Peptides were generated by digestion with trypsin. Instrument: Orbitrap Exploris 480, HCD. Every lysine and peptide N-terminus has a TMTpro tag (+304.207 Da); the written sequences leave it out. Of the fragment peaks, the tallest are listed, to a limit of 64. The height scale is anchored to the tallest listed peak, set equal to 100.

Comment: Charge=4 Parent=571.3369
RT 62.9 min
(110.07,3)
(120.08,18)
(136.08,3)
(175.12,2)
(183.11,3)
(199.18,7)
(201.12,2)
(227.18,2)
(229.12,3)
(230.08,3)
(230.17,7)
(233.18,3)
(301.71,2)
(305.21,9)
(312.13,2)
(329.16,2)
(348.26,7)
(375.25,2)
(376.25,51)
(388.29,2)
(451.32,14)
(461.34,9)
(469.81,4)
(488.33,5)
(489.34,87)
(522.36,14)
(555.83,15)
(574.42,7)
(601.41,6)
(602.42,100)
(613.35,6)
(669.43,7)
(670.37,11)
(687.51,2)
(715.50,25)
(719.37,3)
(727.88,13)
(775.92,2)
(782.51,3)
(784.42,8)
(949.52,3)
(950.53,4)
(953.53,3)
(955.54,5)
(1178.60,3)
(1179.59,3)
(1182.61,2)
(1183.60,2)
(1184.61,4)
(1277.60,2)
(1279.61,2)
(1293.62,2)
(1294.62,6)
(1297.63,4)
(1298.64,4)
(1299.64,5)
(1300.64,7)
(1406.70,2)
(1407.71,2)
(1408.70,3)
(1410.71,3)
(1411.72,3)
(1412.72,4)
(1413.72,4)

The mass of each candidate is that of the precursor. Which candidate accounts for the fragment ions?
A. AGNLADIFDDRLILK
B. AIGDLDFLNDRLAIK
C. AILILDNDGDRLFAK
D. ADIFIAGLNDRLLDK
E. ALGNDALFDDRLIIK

C; AILILDNDGDRLFAK.

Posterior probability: 99%
Peak labels: F immonium at 120.08 | internal IL-CO at 199.18 | internal LD-CO at 201.12 | internal IL at 227.18 | internal LD at 229.12 | internal DN at 230.08 | intact tag at 305.21 | internal GDR at 329.16 | a1 at 348.26 | b1 at 376.25 | y1 at 451.32 | a2 at 461.34 | y5^2+ at 469.81 | b2 at 489.34 | y2 at 522.36 | y7^2+ at 555.83 | a3 at 574.42 | b3 at 602.42 | y8^2+ at 613.35 | y3 at 669.43 | y9^2+ at 670.37 | a4 at 687.51 | b4 at 715.50 | y10-NH3^2+ at 719.37 | y10^2+ at 727.88 | y11-NH3^2+ at 775.92 | y4 at 782.51 | y11^2+ at 784.42